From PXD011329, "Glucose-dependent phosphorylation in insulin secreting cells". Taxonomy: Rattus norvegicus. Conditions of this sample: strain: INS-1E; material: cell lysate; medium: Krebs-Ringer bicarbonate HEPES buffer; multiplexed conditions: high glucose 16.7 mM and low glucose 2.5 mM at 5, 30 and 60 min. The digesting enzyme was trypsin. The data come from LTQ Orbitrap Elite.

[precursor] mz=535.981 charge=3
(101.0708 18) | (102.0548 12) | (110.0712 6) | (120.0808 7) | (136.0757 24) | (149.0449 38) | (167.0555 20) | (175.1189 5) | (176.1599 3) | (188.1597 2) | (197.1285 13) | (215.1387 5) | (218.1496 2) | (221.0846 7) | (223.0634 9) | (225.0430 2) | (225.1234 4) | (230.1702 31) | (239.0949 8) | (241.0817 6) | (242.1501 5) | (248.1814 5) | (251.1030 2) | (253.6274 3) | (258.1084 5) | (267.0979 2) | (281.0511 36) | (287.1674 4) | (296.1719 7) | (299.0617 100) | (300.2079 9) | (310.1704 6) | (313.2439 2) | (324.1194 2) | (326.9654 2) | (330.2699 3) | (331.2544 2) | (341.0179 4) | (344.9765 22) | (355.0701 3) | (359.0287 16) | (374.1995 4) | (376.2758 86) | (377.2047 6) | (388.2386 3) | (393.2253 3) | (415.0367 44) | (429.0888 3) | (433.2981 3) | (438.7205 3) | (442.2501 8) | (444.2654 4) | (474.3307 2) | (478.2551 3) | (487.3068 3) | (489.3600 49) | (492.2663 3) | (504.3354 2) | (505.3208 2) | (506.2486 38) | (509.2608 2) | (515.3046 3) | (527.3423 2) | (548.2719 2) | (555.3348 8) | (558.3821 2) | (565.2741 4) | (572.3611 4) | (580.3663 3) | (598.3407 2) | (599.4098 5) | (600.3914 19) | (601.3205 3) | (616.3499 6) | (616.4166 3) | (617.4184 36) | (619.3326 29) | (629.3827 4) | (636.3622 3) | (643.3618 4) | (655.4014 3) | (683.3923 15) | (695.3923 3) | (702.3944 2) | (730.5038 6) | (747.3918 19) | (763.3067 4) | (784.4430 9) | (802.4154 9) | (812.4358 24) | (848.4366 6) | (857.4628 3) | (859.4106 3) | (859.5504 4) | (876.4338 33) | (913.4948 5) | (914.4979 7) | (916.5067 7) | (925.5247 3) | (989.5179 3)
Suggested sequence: (tmt)-M(ox)ELQEIQLK(tmt) [65%]; else (tmt)-M(ox)EIQEIQLK(tmt) [35%]
The sequence fits with Ile and with Leu.
Precursor neutral mass: 1604.921 Da
Peak labels under the best match: 376.2758 y1; 489.3600 y2; 617.4184 y3; 730.5038 y4; 859.5504 y5; 377.2047 b1; 506.2486 b2; 619.3326 b3; 747.3918 b4; 876.4338 b5; 989.5179 b6; 599.4098 y3-18; 600.3914 y3-17; 442.2501 b2-64; 555.3348 b3-64; 601.3205 b3-18; 683.3923 b4-64; 812.4358 b5-64; 859.4106 b5-17; 925.5247 b6-64; 478.2551 a2; 848.4366 a5; 101.0708 Imm-Q; 102.0548 Imm-E; 230.1702 whole tag